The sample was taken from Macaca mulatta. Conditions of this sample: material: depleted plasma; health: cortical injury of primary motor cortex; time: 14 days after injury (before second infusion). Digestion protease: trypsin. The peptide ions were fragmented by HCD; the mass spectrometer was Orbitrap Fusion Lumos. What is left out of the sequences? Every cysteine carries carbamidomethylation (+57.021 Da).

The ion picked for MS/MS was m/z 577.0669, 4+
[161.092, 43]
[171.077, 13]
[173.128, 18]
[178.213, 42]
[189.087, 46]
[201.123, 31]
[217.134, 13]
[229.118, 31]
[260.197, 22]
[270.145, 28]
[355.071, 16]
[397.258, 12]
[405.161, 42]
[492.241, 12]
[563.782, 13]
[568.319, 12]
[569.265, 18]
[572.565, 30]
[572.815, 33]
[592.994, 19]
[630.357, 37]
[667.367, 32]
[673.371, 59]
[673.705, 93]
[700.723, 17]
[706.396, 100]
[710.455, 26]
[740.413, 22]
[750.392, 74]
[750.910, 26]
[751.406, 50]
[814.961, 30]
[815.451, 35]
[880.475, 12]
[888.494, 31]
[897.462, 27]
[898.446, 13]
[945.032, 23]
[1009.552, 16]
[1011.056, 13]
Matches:
1) STVELFKFQEEEKSLLHLK	99%
PTMs: none; Elemental formula: C106H169N25O32; Monoisotopic mass: 2304.2365 Da; Mass error: +0.8 ppm; Intensity explained: 62%; Species: Macaca mulatta; Order not fixed by the main ion series: S1-T2, F8-K13, S14-L15, L18-K19
Peak annotations: {"260.197": "y2 +LK", "397.258": "y3 +H", "710.455": "y6 +SLL", "750.910": "y12^2", "814.961": "y13^2 +K", "888.494": "y14^2 +F", "945.032": "y15^2 +L", "630.357": "y15^3", "1009.552": "y16^2 +E", "673.371": "y16^3", "706.396": "y17^3 +V", "189.087": "b2 +ST", "898.446": "b15^2", "171.077": "b2-18", "270.145": "b3-18", "161.092": "a2", "572.565": "prec-18^4", "572.815": "prec-17^4", "173.128": "internal TV-28", "201.123": "internal TV", "229.118": "internal VE", "673.705": "y16^3 isotope"}